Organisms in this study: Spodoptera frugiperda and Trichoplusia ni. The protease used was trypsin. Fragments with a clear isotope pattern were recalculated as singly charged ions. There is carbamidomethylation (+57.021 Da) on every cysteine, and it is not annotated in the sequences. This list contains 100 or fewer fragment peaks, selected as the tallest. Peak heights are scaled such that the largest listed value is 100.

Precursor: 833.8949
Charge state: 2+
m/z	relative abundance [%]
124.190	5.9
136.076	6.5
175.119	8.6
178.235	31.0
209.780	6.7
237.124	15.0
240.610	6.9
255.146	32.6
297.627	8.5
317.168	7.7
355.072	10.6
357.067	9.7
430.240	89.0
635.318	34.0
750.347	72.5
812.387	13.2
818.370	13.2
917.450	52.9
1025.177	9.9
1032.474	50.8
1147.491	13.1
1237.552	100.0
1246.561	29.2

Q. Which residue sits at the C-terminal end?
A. Arginine [R].

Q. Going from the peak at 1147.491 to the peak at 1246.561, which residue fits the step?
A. The observed gap, 99.070, agrees with the residue mass of valine (V), 99.068.

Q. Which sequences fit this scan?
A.
* TYRVDDVSWDASPR (secure)

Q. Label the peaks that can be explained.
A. 175.119 -> y1, 430.240 -> y4, 818.370 -> y7, 917.450 -> y8, 1032.474 -> y9, 1147.491 -> y10, 1246.561 -> y11, 635.318 -> b5, 750.347 -> b6, 1237.552 -> b10, 255.146 -> y2-NH3, 237.124 -> a2, 136.076 -> immonium Y